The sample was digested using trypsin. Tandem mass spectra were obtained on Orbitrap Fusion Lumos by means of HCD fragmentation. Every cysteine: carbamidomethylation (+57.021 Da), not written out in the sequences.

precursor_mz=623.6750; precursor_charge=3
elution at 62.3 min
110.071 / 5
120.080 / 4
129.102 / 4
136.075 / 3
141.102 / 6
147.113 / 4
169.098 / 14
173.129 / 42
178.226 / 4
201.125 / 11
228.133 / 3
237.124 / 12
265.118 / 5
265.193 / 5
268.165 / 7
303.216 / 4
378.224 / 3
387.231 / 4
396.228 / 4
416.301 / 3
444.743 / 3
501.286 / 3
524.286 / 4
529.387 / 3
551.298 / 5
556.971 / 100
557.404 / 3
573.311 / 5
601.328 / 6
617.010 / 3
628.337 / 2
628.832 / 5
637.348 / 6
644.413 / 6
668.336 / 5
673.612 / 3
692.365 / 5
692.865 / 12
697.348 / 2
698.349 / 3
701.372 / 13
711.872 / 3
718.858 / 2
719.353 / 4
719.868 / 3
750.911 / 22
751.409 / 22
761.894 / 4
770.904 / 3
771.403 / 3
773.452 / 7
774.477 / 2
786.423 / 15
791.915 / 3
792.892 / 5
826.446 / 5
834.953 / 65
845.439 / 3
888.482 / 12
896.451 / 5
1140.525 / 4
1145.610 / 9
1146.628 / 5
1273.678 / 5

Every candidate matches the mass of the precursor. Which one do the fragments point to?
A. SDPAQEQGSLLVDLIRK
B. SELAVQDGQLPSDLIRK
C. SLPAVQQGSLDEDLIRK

Select C (SLPAVQQGSLDEDLIRK). The counts of b and y ions that match are 6 for A, 7 for B and 20 for C.

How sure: almost certain, 99%
Fragment assignments: 129.102 is y1-H2O, 141.102 is PA-CO internal, 147.113 is y1, 169.098 is PA internal, 173.129 is a2, 201.125 is b2, 228.133 is VQ internal, 265.193 is y4^2+, 268.165 is PAV internal, 303.216 is y2, 378.224 is y6-H2O^2+, 387.231 is y6^2+, 396.228 is PAVQ internal, 416.301 is y3, 444.743 is y7^2+, 501.286 is y8^2+, 524.286 is PAVQQ internal, 529.387 is y4, 556.971 is y15^3+, 573.311 is y10^2+, 628.337 is y11-H2O^2+, 628.832 is y11-NH3^2+, 637.348 is y11^2+, 644.413 is y5, 692.365 is y12-H2O^2+, 692.865 is y12-NH3^2+, 701.372 is y12^2+, 750.911 is y13^2+, 751.409 is y13^2+ 13C, 773.452 is y6, 786.423 is y14^2+, 826.446 is y15-NH3^2+, 834.953 is y15^2+, 888.482 is y7, 1145.610 is y10, 1273.678 is y11